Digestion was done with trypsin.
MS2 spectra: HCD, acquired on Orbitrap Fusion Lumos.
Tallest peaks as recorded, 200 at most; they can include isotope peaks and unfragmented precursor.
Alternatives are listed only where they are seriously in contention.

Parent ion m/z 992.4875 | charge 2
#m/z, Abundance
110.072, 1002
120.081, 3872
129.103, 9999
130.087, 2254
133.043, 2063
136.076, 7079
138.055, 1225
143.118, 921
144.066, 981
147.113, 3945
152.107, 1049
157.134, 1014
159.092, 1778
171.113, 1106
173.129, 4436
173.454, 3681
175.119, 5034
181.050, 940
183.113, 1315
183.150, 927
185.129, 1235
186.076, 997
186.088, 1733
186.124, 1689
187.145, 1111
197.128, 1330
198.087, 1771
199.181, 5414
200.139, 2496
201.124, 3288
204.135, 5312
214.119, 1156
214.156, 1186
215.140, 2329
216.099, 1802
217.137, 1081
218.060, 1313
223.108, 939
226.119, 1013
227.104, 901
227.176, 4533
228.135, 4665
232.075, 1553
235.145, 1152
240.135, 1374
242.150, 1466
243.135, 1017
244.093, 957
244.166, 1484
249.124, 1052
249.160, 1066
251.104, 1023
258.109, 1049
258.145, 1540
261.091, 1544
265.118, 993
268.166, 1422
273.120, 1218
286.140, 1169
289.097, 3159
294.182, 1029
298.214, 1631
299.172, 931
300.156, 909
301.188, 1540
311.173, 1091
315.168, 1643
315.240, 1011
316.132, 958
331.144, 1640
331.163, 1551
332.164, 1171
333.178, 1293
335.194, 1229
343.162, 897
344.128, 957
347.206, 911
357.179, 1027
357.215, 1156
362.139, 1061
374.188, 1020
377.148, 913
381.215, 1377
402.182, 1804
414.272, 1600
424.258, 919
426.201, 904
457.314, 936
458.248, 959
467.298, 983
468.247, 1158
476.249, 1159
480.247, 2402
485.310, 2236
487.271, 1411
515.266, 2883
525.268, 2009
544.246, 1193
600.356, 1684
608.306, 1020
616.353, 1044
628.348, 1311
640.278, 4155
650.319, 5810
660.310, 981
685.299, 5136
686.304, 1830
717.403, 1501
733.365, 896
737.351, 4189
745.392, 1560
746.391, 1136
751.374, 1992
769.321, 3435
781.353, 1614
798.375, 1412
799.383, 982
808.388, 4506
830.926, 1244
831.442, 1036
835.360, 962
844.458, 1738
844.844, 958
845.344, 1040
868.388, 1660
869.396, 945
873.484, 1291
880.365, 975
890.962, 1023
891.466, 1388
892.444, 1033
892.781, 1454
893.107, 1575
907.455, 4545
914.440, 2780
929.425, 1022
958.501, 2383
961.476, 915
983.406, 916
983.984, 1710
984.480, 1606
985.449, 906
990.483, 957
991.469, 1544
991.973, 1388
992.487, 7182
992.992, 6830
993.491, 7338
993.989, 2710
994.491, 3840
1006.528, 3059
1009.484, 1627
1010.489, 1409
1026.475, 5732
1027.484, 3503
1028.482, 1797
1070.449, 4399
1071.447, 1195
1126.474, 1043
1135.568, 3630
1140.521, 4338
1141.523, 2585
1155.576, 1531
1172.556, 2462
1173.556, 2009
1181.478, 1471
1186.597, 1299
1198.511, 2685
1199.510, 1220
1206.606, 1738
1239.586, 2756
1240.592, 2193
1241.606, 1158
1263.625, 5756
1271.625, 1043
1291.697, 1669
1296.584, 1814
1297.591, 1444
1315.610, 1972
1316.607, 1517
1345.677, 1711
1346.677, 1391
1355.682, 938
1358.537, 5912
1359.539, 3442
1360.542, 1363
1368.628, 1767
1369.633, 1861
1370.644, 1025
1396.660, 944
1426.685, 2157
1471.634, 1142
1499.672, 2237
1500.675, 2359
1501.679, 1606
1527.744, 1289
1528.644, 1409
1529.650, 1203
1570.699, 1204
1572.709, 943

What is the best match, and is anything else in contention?
KATLAMEVNPMIC[Carbamidomethyl]GSSFK
Estimated probability: 0.99

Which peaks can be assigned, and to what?
y1-H2O+ = 129.103, precursor++ 2nd isotope = 993.491, precursor++ = 992.487, precursor++ isotope = 992.992, y9+ = 1026.475, y6+ = 685.299, y10+ = 1140.521, y1+ = 147.113, imm F = 120.081, y9+ isotope = 1027.484, y11+ = 1239.586, precursor++ 3rd isotope = 993.989, y10+ isotope = 1141.523, b2+ = 200.139, b9+ = 958.501, y13+ isotope = 1500.675, y1-NH3+ = 130.087, y13+ = 1499.672, b5+ = 485.310, y11+ isotope = 1240.592, imm C(cam) = 133.043, y5+ = 525.268, y12+ isotope = 1369.633, y6+ isotope = 686.304, y9+ 2nd isotope = 1028.482, y12+ = 1368.628, b8+ = 844.458, precursor-NH3++ = 983.984, internal IC[Carbamidomethyl]G = 331.144, y7-NH3+ = 781.353, precursor-NH3++ isotope = 984.480, y13+ 2nd isotope = 1501.679, b4+ = 414.272, b7+ = 745.392, b3+ = 301.188, y7+ = 798.375, y3+ = 381.215, b2-NH3+ = 183.113, b11+ = 1186.597, y14+ = 1570.699, y4+ = 468.247, y11+ 2nd isotope = 1241.606, internal ATLA = 357.215, b7+ isotope = 746.391, internal VNP = 311.173, b6+ = 616.353, y2+ = 294.182, y12+ 2nd isotope = 1370.644, y8+ = 929.425, b5-H2O+ = 467.298, y7+ isotope = 799.383, a5+ = 457.314, internal EVN = 343.162